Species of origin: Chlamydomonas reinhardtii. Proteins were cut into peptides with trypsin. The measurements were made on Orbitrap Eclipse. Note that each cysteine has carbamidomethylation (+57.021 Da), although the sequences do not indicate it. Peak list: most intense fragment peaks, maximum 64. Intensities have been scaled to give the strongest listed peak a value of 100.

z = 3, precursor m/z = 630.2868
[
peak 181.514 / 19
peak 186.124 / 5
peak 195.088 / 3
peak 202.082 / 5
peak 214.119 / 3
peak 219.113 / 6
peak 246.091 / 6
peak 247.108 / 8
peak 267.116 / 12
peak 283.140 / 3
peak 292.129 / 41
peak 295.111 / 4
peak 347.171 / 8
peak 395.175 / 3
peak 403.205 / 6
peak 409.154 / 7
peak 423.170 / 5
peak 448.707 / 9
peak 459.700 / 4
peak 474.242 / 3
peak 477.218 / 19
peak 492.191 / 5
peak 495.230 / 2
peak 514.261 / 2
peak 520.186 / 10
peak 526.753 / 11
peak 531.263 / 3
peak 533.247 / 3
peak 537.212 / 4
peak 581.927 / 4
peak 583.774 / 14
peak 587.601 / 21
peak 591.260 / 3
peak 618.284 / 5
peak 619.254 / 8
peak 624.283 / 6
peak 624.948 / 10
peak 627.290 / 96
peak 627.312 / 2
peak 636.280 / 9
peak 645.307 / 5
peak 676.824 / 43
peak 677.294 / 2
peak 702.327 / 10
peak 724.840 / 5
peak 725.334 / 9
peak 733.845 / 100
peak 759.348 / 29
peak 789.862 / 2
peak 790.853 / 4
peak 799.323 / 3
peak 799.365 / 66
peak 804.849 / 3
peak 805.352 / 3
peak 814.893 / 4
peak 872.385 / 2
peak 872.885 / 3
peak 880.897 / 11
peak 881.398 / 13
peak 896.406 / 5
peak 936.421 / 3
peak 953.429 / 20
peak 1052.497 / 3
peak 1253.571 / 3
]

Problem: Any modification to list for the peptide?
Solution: No modification to report.

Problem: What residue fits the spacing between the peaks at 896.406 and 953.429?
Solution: The match is glycine (G): gap 57.023, residue mass 57.021.

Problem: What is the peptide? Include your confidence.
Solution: GAYMNVSNVGHGGGGGAGGGGR [99%]

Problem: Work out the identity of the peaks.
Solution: 403.205 y5+, 474.242 y6+, 531.263 y7+, 645.307 y9+, 702.327 y10+, 759.348 y11+, 896.406 y12+, 448.707 y12++, 953.429 y13+, 477.218 y13++, 1052.497 y14+, 526.753 y14++, 583.774 y15++, 1253.571 y16+, 627.290 y16++, 676.824 y17++, 733.845 y18++, 799.365 y19++, 533.247 y19+++, 880.897 y20++, 587.601 y20+++, 292.129 b3+, 423.170 b4+, 537.212 b5+, 636.280 b6+, 936.421 b9+, 618.284 y16-H2O++, 724.840 y18-H2O++, 725.334 y18-NH3++, 790.853 y19-NH3++, 872.385 y20-NH3++, 520.186 b5-NH3+, 619.254 b6-NH3+, 395.175 a4+, 624.283 prec-H2O+++, 186.124 NV-CO internal, 195.088 GH internal, 202.082 SN internal, 214.119 NV internal, 246.091 MN internal, 267.116 YM-CO internal, 295.111 YM internal, 409.154 YMN internal, 872.885 y20-NH3++ iso1, 881.398 y20++ iso1